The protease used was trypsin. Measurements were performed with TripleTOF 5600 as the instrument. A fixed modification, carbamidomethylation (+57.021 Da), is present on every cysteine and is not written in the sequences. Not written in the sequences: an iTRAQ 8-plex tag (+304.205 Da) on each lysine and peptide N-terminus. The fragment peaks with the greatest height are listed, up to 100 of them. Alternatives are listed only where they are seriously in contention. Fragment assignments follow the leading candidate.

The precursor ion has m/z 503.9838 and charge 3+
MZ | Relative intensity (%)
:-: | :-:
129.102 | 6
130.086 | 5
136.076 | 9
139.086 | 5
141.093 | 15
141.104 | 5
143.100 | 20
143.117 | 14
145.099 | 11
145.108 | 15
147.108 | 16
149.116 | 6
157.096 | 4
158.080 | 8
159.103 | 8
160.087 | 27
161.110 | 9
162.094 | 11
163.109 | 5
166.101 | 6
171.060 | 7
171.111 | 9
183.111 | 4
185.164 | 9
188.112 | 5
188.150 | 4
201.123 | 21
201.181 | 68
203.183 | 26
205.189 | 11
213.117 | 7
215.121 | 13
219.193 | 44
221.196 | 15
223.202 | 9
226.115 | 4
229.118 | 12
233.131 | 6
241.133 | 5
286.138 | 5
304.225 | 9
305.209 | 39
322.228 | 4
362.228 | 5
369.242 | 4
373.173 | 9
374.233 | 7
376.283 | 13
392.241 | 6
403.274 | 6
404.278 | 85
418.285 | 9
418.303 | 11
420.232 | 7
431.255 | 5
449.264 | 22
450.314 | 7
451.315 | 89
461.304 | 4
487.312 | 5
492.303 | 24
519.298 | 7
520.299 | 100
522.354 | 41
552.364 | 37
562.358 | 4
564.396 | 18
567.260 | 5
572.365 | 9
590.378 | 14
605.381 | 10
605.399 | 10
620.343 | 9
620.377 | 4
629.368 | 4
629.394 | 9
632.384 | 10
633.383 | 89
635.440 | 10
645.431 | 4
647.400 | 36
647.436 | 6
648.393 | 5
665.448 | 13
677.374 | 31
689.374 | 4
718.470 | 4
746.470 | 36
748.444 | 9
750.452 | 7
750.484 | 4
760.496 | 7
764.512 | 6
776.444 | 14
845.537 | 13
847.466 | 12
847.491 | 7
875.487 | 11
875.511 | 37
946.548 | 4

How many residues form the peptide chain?
9 amino acid residues.

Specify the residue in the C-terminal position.
It is lysine (K).

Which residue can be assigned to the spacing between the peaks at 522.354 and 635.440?
The spacing of 113.086 matches leucine or isoleucine (L/I), whose residue mass is 113.084.

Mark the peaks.
m/z 451.315: y1
m/z 522.354: y2
m/z 635.440: y3
m/z 404.278: b1
m/z 590.378: b3
m/z 647.400: b4
m/z 875.511: b6
m/z 845.537: y5-H2O
m/z 572.365: b3-H2O
m/z 629.394: b4-H2O
m/z 376.283: a1
m/z 286.138: internal GID
m/z 373.173: internal SGID
m/z 305.209: cleaved tag

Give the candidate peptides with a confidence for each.
VVSGIDLAK (firm, 99%)

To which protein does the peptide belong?
E3 ubiquitin-protein ligase NEDD4-like (Nedd4l, Q8CFI0), residues 54 to 62.

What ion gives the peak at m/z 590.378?
m/z 590.378 is due to b3, that is, the first 3 residues (VVS), charge 1+.